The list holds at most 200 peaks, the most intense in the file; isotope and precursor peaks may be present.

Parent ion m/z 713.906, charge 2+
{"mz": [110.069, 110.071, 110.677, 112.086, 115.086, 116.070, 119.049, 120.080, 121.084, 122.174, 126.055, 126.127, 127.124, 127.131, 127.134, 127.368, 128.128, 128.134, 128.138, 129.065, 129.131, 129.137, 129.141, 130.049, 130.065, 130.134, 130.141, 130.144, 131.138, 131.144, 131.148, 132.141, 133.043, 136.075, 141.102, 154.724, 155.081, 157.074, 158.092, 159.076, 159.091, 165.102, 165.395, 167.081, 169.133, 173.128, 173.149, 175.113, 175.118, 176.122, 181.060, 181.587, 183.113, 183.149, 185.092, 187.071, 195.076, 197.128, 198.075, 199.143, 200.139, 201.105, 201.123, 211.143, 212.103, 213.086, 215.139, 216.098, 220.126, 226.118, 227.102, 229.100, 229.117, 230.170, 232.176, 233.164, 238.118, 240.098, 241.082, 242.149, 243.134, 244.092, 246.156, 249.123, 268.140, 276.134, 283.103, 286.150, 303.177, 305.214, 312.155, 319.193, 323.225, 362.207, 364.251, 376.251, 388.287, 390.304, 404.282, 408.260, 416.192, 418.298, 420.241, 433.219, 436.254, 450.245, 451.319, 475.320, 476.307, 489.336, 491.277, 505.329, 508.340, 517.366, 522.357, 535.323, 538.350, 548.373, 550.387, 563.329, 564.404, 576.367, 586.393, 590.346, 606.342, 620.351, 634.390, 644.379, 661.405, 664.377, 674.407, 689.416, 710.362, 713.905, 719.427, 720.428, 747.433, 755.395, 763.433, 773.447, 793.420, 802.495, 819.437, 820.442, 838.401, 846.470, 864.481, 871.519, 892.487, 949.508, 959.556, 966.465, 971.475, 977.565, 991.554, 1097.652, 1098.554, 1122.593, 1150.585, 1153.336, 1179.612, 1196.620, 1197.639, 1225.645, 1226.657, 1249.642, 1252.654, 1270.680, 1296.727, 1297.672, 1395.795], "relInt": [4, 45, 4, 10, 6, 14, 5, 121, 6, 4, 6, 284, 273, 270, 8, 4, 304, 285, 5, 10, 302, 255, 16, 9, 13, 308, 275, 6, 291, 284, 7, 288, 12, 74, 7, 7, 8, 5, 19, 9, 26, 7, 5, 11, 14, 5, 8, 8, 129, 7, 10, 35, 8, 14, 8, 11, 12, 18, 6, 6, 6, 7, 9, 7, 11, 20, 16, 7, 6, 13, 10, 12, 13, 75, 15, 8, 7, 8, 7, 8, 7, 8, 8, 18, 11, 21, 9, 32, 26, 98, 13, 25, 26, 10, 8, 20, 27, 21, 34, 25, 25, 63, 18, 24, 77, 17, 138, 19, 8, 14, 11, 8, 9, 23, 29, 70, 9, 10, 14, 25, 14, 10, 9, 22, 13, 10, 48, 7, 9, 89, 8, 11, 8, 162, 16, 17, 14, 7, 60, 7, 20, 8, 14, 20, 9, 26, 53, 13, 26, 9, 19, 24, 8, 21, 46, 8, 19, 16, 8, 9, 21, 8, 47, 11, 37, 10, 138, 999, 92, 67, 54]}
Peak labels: 112.086 = imm R-NH3 | 120.080 = imm F | 121.084 = imm F isotope | 126.127 = reporter ion | 127.124 = reporter ion | 127.131 = reporter ion | 127.134 = reporter ion | 128.128 = reporter ion | 128.134 = reporter ion | 128.138 = reporter ion | 129.131 = reporter ion | 129.137 = reporter ion | 129.141 = reporter ion | 130.134 = reporter ion | 130.141 = reporter ion | 130.144 = reporter ion | 131.138 = reporter ion | 131.144 = reporter ion | 131.148 = reporter ion | 132.141 = reporter ion | 158.092 = y1-NH3 | 175.118 = y1 | 176.122 = y1 isotope | 286.150 = y2-NH3 | 303.177 = y2 | 305.214 = tag ion | 362.207 = int TLF | 408.260 = a1 | 433.219 = y3-NH3 | 436.254 = b1 | 450.245 = y3 | 535.323 = b2 | 563.329 = y4 | 634.390 = b3 | 664.377 = y5 | 713.905 = p(2+) | 763.433 = b4 | 793.420 = y6 | 846.470 = b5-H2O | 864.481 = b5 | 892.487 = y7 | 959.556 = b6-H2O | 977.565 = b6 | 991.554 = y8
Suggested sequence: [TMTpro]-MVVETLFQR
Reliability: high, 99%
Other possibilities: n/a
Mods: a TMTpro tag on the N-terminus; Calculated monoisotopic mass: 1425.7975 Da; Explained intensity: 60%; Bonds covered: 8 of 8; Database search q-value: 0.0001; Protein match: Nuclear pore complex protein Nup107 (Nup107, Q8BH74); Residues: 252-260; Precursor neutral mass: 1425.797 Da

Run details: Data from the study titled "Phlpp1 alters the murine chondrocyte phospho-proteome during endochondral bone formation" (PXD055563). Species of origin: Mus musculus. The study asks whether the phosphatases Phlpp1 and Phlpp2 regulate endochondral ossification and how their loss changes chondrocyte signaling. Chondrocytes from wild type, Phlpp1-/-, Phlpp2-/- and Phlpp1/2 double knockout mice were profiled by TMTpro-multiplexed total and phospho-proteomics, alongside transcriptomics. Sample conditions: material: chondrocytes; extract: total protein (unenriched); fraction: 04. Proteolysis: trypsin. Measurements were performed with Orbitrap Fusion Lumos as the instrument.